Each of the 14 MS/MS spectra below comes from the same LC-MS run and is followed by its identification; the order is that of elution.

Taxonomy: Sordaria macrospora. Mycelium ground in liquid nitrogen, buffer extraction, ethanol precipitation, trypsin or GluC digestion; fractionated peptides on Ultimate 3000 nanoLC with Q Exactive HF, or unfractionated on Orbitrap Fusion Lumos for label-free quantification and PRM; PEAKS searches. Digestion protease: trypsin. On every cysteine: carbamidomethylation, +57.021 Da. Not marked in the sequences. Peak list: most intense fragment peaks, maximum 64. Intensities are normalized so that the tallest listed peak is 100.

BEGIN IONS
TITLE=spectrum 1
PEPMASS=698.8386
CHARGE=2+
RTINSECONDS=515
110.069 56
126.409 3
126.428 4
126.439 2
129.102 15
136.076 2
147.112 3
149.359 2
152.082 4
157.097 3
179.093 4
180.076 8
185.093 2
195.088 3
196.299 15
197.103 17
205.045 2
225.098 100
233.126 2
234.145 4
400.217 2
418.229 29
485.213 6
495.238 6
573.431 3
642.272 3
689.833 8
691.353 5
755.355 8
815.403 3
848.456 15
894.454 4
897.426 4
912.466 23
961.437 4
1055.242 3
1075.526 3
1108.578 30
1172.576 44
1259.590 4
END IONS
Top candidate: HSPYPHM(ox)LPSSK
Estimated confidence: 0.99
PTMs: oxidation on M7
Theoretical neutral mass: 1395.6605 Da
Observed mass: 1395.663 Da
Peak annotations:
110.07 imm(H)
129.10 y1-H2O
136.08 imm(Y)
147.11 y1
157.10 int SP-CO
185.09 int SP
197.10 a2
225.10 b2
234.15 y2
400.22 y4-H2O
418.23 y4
485.21 b4
495.24 int PYPH
642.27 int PYPHM(ox)
689.83 prec-H2O 2+
755.36 int PYPHM(ox)L
815.40 y7
848.46 y8-CH4SO
894.45 y8-H2O
912.47 y8
961.44 b8-H2O
1075.53 y9
1108.58 y10-CH4SO
1172.58 y10
1259.59 y11

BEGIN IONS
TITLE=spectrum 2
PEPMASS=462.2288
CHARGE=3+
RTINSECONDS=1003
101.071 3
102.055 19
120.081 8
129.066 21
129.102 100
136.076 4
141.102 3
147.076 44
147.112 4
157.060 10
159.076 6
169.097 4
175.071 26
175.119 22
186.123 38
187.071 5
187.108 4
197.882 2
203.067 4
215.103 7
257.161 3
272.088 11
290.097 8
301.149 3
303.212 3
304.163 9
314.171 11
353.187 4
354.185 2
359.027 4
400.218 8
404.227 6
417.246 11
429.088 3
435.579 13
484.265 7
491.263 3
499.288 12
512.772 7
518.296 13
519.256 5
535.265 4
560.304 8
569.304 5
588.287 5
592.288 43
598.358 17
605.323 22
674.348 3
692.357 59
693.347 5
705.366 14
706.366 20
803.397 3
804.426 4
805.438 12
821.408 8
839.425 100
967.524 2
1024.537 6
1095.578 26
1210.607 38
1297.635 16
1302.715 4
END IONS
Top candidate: SSDAGKFSSTLER
Estimated confidence: 0.99
PTMs: none
Theoretical neutral mass: 1383.6630 Da
Observed mass: 1383.665 Da
Peak annotations:
101.07 int AG-CO
102.06 imm(E)
120.08 imm(F)
129.07 int AG
147.08 a2
157.06 b2-H2O
159.08 int DA-CO
175.07 b2
175.12 y1
186.12 int GK
187.07 int DA
203.07 int SD
257.16 int AGK
272.09 b3-H2O
290.10 b3
304.16 y2
400.22 y3-NH3
404.23 int AGKF
417.25 y3
484.27 y8 2+
512.77 y9 2+
518.30 y4
605.32 y5
674.35 y6-H2O
692.36 y6
821.41 y7-H2O
839.43 y7
967.52 y8
1024.54 y9
1095.58 y10
1210.61 y11
1297.64 y12

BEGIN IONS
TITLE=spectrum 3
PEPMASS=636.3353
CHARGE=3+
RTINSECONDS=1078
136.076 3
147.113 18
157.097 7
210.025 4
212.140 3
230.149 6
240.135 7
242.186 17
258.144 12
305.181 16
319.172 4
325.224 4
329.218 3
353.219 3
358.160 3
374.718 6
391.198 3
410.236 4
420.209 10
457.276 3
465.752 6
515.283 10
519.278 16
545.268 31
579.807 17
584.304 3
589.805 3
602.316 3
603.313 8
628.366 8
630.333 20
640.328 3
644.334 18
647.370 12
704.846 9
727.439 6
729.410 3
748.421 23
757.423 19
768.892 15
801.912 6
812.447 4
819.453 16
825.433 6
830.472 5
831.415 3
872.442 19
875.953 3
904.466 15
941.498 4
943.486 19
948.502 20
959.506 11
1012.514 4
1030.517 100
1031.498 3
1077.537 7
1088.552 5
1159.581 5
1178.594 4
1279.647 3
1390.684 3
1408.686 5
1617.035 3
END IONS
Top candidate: VGTLKETTEEATKVDSAK
Estimated confidence: 0.99
PTMs: none
Theoretical neutral mass: 1905.9895 Da
Observed mass: 1905.984 Da
Peak annotations:
147.11 y1
157.10 b2
230.15 a3
240.14 b3-H2O
242.19 int LK
258.14 b3
305.18 y3
329.22 int TKV
353.22 b4-H2O
374.72 y7 2+
410.24 y8 2+
420.21 y4
465.75 y9-H2O 2+
519.28 y5
584.30 y16 3+
589.81 y11 2+
603.31 y17 3+
628.37 b6
630.33 prec-H2O 3+
640.33 y12 2+
647.37 y6
704.85 y13 2+
729.41 b7
748.42 y7
768.89 y14 2+
801.91 b15 2+
812.45 b8-H2O
819.45 y8
825.43 y15 2+
830.47 b8
872.44 b17-NH3 2+
875.95 y16 2+
904.47 y17 2+
941.50 b9-H2O
948.50 y9
959.51 b9
1077.54 y10
1088.55 b10
1159.58 b11
1178.59 y11
1279.65 y12
1390.68 y13-H2O
1408.69 y13

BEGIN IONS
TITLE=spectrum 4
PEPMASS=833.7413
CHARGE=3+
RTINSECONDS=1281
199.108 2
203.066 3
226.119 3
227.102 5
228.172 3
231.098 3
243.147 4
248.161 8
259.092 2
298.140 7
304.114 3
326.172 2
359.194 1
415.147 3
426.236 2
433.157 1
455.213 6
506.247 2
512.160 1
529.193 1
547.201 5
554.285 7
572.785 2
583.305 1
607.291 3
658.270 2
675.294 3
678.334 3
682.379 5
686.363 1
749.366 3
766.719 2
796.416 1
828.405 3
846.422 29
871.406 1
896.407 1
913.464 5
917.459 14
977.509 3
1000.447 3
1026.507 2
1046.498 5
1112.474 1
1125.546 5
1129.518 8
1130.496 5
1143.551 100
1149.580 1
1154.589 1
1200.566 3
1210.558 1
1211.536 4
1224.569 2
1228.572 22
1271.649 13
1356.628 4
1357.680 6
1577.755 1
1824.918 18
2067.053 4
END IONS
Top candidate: SDTENKPVEEVKPEAPAATEETK
Estimated confidence: 0.99
PTMs: none
Theoretical neutral mass: 2498.2024 Da
Observed mass: 2498.202 Da
Peak annotations:
199.11 int PE-CO
203.07 b2
227.10 int PE
228.17 int VK
231.10 int TE
243.15 int NK
248.16 y2
259.09 int EE
298.14 int PEA
304.11 b3
326.17 int PVE
359.19 y3-H2O
415.15 b4-H2O
426.24 int KPEA
433.16 b4
455.21 int PVEE
506.25 y4
529.19 b5-H2O
547.20 b5
554.29 int PVEEV
607.29 y5
658.27 b6-NH3
675.29 b6
678.33 y6
682.38 int PVEEVK
749.37 y7
828.41 y8-H2O
846.42 y8
871.41 b8
917.46 y9
1000.45 b9
1046.50 y10
1112.47 b10-NH3
1125.55 y11-H2O
1143.55 y11
1210.56 b11-H2O
1211.54 b11-NH3
1228.57 b11
1271.65 y12
1824.92 y17
2067.05 y19

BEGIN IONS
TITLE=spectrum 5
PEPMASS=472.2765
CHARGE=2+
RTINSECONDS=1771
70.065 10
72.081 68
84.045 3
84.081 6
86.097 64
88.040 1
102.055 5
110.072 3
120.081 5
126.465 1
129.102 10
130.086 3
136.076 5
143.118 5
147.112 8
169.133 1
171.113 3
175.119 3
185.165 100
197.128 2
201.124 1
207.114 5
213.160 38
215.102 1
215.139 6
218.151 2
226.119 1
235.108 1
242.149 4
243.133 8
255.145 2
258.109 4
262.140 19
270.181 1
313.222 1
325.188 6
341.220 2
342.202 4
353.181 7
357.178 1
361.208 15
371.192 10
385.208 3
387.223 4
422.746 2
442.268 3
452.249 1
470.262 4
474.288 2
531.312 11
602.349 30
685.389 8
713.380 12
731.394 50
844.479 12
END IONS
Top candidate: VLEAGLVDK
Estimated confidence: 0.99
PTMs: none
Theoretical neutral mass: 942.5386 Da
Observed mass: 942.538 Da
Peak annotations:
72.08 imm(V)
84.05 imm(E-H2O)
84.08 imm(K-NH3)
86.10 imm(L/I)
88.04 imm(D)
102.06 imm(E)
129.10 y1-H2O
130.09 y1-NH3
143.12 int GL-CO
147.11 y1
171.11 int GL
185.17 a2
213.16 b2
215.10 int VD
215.14 int LE-CO
242.15 int AGL
243.13 int LE
258.11 int EAG
262.14 y2
270.18 int GLV
341.22 int AGLV
342.20 b3
361.21 y3
371.19 int LEAG
385.21 int GLVD
422.75 y8 2+
442.27 a5
452.25 b5-H2O
470.26 b5
474.29 y4
531.31 y5
602.35 y6
713.38 y7-H2O
731.39 y7
844.48 y8

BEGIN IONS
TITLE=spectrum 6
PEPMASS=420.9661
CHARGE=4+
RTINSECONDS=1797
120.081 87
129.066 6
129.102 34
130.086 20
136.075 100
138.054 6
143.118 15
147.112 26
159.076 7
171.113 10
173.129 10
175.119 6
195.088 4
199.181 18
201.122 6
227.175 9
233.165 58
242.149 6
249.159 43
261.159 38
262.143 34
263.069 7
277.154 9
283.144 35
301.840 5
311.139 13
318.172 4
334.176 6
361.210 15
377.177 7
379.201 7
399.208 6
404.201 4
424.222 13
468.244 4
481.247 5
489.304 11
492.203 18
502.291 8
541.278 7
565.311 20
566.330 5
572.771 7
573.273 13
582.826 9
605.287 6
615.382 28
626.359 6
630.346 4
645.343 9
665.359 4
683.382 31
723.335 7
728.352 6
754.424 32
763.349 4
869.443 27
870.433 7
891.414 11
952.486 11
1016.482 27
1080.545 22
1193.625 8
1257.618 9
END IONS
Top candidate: LFYLGAM(ox)DAGHKVDK
Estimated confidence: 0.99
PTMs: oxidation on M7
Theoretical neutral mass: 1679.8341 Da
Observed mass: 1679.835 Da
Peak annotations:
120.08 imm(F)
129.07 int GA
129.10 y1-H2O
130.09 y1-NH3
136.08 imm(Y)
143.12 int LG-CO
147.11 y1
171.11 int LG
195.09 int GH
233.17 a2
242.15 int LGA
249.16 int YL-CO
261.16 b2
262.14 y2
263.07 int M(ox)D
277.15 int YL
283.14 int FY-CO
311.14 int FY
334.18 int YLG
361.21 y3
424.22 b3
481.25 int FYLG
489.30 y4
572.77 y11 2+
626.36 y5
665.36 b6
683.38 y6
754.42 y7
869.44 y8
952.49 y9-CH4SO
1016.48 y9
1080.55 y11-CH4SO
1193.63 y12-CH4SO
1257.62 y12

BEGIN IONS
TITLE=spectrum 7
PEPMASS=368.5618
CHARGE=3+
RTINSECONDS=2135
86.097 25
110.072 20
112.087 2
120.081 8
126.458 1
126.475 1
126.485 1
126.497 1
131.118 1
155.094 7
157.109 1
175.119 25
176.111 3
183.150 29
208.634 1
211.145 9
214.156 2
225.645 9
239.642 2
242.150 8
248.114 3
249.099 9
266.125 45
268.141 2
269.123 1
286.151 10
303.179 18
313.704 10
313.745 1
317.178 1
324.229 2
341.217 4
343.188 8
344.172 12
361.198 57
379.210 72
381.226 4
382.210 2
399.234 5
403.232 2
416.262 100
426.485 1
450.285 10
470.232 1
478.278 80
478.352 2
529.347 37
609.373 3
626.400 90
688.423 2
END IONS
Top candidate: HQLVPILQR
Estimated confidence: 0.99
PTMs: none
Theoretical neutral mass: 1102.6611 Da
Observed mass: 1102.664 Da
Peak annotations:
86.10 imm(L/I)
110.07 imm(H)
112.09 imm(R-NH3)
157.11 y1-H2O
175.12 y1
183.15 int PI-CO
208.63 y3 2+
211.15 int PI
214.16 int QL-CO
239.64 b4 2+
242.15 int QL
248.11 b2-H2O
249.10 b2-NH3
266.13 b2
286.15 y2-NH3
303.18 y2
313.70 y5 2+
324.23 int PIL
341.22 int QLV
361.20 b3-H2O
379.21 b3
399.23 y3-NH3
416.26 y3
450.29 a4
478.28 b4
529.35 y4
609.37 y5-NH3
626.40 y5

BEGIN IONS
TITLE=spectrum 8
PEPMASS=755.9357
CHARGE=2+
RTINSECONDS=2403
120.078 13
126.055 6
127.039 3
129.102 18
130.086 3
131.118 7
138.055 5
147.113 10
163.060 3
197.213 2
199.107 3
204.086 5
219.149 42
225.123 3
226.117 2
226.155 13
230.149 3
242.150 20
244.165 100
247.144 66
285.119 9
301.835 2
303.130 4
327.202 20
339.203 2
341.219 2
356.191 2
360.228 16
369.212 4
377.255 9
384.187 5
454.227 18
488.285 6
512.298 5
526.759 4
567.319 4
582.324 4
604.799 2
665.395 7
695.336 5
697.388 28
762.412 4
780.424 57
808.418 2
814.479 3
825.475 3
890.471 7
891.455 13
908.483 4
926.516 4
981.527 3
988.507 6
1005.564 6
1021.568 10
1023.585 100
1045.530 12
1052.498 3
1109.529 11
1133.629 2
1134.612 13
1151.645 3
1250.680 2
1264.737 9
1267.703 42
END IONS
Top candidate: FVLQPTKPQLDPK
Estimated confidence: 0.99
PTMs: none
Theoretical neutral mass: 1509.8555 Da
Observed mass: 1509.857 Da
Peak annotations:
120.08 imm(F)
129.10 y1-H2O
130.09 y1-NH3
147.11 y1
199.11 int PT
219.15 a2
226.12 int QP
226.16 y2-H2O
230.15 int TK
242.15 int LQ
244.17 y2
247.14 b2
327.20 int PTK
339.20 int LQP
341.22 int VLQ
360.23 b3
454.23 int PQLD
488.29 b4
512.30 y9 2+
582.32 y5-H2O
665.40 int PTKPQL
697.39 y6
814.48 b7
825.48 y7
1005.56 y9-H2O
1021.57 b9-H2O
1023.59 y9
1133.63 y10-H2O
1134.61 y10-NH3
1151.65 y10
1250.68 b11-NH3
1264.74 y11
1267.70 b11

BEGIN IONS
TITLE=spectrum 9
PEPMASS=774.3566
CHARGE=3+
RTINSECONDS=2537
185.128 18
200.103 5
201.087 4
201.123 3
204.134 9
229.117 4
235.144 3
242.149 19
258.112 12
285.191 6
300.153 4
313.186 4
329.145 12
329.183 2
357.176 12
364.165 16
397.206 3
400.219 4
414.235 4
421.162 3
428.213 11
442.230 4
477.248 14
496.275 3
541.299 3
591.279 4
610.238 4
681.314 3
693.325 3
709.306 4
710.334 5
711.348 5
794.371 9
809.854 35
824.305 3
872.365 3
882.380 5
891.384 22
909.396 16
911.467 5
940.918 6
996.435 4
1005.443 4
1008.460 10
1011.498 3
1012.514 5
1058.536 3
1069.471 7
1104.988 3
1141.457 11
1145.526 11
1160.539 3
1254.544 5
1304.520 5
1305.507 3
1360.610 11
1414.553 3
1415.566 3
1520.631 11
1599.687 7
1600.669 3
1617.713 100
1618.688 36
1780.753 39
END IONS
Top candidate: IAGAEVYPCGGTHVDTTDLCGK
Estimated confidence: 0.99
PTMs: only the fixed ones
Theoretical neutral mass: 2320.0464 Da
Observed mass: 2320.048 Da
Peak annotations:
185.13 b2
200.10 int AGA
201.09 int AE
201.12 int EV-CO
204.13 y2
229.12 int EV
242.15 b3
285.19 a4
300.15 int AEV
313.19 b4
329.15 int AGAE
357.18 int GAEV
364.17 y3
414.24 a5
442.23 b5
477.25 y4
541.30 b6
610.24 int PCGGTH
693.33 y6
794.37 y7
882.38 y16-NH3 2+
891.38 y8-H2O
909.40 y8
996.44 y18-NH3 2+
1008.46 y9
1145.53 y10
1360.61 y13
1520.63 y14
1599.69 y15-H2O
1600.67 y15-NH3
1617.71 y15
1780.75 y16

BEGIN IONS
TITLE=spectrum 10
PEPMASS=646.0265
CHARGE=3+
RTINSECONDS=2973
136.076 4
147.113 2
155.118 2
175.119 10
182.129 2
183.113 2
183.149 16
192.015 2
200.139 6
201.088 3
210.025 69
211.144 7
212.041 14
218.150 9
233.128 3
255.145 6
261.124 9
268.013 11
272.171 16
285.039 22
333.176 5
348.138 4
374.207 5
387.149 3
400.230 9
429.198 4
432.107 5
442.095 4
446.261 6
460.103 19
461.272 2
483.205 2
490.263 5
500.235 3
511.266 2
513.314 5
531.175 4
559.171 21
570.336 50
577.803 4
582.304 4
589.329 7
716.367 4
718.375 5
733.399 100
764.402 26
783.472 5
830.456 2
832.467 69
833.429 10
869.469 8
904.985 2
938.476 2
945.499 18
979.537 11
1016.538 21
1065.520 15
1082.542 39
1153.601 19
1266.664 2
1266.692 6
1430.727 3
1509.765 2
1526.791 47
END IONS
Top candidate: KAPIPYLHAINEVSIDR
Estimated confidence: 0.99
PTMs: none
Theoretical neutral mass: 1935.0578 Da
Observed mass: 1935.058 Da
Peak annotations:
136.08 imm(Y)
175.12 y1
182.13 b2-H2O
183.11 b2-NH3
200.14 b2
490.26 y4
589.33 y5
718.38 y6
783.47 b7
945.50 y8
1016.54 y9
1153.60 y10
1266.69 y11
1509.77 y13-NH3
1526.79 y13

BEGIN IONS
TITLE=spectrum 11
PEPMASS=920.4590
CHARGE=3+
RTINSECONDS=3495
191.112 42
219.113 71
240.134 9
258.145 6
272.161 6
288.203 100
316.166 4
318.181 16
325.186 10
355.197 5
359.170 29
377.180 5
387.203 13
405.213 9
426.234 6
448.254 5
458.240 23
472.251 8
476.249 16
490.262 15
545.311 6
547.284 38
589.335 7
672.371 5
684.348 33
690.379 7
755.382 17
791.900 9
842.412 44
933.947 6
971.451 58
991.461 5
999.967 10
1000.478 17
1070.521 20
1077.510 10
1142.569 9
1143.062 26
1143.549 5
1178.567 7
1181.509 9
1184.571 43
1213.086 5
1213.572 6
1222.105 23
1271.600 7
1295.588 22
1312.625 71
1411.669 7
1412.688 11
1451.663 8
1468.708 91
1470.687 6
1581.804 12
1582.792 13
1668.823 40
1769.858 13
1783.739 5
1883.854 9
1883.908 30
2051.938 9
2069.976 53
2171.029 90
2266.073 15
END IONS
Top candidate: AFVSALTADNTSLGVQNVESAHGSDIR
Estimated confidence: 0.99
PTMs: none
Theoretical neutral mass: 2758.3522 Da
Observed mass: 2758.355 Da
Peak annotations:
219.11 b2
240.13 int VSA-H2O
258.15 int VSA
272.16 int SAL
288.20 y2
318.18 b3
387.20 b4-H2O
405.21 b4
448.25 a5
458.24 b5-H2O
472.25 y4-H2O
476.25 b5
490.26 y4
547.28 y5
589.34 b6
672.37 b7-H2O
684.35 y6
690.38 b7
755.38 y7
842.41 y8
933.95 y18-NH3 2+
971.45 y9
991.46 y19-NH3 2+
999.97 y19 2+
1070.52 y10
1077.51 y21-NH3 2+
1142.57 y22 2+
1178.57 b12
1184.57 y11
1213.09 y24-NH3 2+
1295.59 y12-NH3
1312.63 y12
1411.67 y13
1451.66 y14-NH3
1468.71 y14
1581.80 y15
1668.82 y16
1769.86 y17
1883.91 y18
2069.98 y20
2171.03 y21
2266.07 y22-H2O

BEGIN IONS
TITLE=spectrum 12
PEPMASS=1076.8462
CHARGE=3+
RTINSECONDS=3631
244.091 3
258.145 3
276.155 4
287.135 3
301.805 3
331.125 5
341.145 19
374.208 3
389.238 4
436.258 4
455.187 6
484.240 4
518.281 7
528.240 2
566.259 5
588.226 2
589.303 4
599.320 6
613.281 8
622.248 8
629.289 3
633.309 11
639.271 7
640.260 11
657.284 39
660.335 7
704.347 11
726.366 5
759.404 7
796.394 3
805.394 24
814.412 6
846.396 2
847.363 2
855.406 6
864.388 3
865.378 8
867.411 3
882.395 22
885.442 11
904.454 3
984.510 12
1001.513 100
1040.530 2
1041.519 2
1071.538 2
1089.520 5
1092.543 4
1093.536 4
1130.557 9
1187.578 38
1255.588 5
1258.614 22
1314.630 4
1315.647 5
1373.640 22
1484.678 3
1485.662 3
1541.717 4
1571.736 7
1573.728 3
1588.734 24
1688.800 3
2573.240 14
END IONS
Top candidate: TTNPNEPGAPLYSQAVSQDAGEPVTADEIEK
Estimated confidence: 0.99
PTMs: none
Theoretical neutral mass: 3227.5106 Da
Observed mass: 3227.517 Da
Peak annotations:
244.09 int NE
258.15 y2-H2O
276.16 y2
287.14 int SQA
331.13 int SQD
341.15 int PNE
374.21 int PLY
389.24 y3
436.26 int PGAPL
455.19 int NPNE
484.24 int PVTAD
518.28 y4
528.24 b5
566.26 int PNEPGA
599.32 int PGAPLY
613.28 int PVTADE
629.29 a6
633.31 y5
639.27 b6-H2O
640.26 b6-NH3
657.28 b6
660.34 int PLYSQA
704.35 y6
805.39 y7
864.39 b9-H2O
882.40 b9
904.45 y8
1001.51 y9
1130.56 y10
1187.58 y11
1255.59 b12
1258.61 y12
1373.64 y13
1484.68 y14-NH3
1541.72 b15
1588.73 y15

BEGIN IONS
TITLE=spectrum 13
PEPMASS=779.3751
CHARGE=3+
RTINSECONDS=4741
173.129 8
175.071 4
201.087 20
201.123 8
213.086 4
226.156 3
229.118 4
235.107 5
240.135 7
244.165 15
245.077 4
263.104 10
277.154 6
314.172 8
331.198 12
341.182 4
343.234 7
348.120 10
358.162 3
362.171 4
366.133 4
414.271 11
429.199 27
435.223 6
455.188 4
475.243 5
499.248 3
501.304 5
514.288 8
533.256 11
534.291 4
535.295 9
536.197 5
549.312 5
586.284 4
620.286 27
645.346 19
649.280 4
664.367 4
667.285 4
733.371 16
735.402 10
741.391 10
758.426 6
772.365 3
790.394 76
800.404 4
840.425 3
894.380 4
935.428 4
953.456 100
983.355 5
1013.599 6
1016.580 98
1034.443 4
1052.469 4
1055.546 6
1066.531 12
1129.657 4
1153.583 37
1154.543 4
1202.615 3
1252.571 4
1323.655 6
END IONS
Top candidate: DSYSTLSSATGLSIYGLSSDSPK
Estimated confidence: 0.99
PTMs: none
Theoretical neutral mass: 2335.1067 Da
Observed mass: 2335.103 Da
Peak annotations:
173.13 int LS-CO
175.07 a2
201.12 int LS
226.16 y2-H2O
244.17 y2
277.15 int IY
314.17 y3-NH3
331.20 y3
348.12 b3-H2O
366.13 b3
429.20 y4-NH3
533.26 y5
536.20 b5-H2O
620.29 y6
649.28 b6-H2O
667.29 b6
733.37 y7
790.39 y8
894.38 b9-H2O
953.46 y9
1066.53 y10
1153.58 y11
1252.57 b13-H2O

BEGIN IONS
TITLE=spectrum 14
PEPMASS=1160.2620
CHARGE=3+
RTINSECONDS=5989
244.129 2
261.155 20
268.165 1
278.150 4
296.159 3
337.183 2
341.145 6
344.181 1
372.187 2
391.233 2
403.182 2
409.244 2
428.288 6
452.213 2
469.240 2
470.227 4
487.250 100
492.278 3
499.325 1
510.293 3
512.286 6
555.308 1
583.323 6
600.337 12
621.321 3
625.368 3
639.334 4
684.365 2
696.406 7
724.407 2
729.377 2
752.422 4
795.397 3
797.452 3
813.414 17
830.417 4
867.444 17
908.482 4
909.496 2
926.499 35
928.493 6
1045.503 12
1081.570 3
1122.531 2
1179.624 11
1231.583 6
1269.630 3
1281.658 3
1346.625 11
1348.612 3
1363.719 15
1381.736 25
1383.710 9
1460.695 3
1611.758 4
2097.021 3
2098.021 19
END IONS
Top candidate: LPPGFLATEPGVTTPPTLTELDWSQTELPENK
Estimated confidence: 0.90
PTMs: none
Theoretical neutral mass: 3477.7555 Da
Observed mass: 3477.764 Da
Peak annotations:
244.13 y4 2+
261.16 y2
278.15 int TPP-H2O
296.16 int TPP
341.15 int PEN
344.18 int LTE
372.19 y3-H2O
409.24 int PPTL
469.24 y4-H2O
470.23 y4-NH3
487.25 y4
510.29 int PPTLT
512.29 b5
583.32 int PPGFLA
600.34 y5
625.37 b6
639.33 int PPTLTE
696.41 b7
729.38 y6
797.45 b8
830.42 y7
908.48 b9-H2O
926.50 b9
1045.50 y9
1179.62 b12
1231.58 y10
1346.63 y11
1363.72 b14-H2O
1381.74 b14
2098.02 y18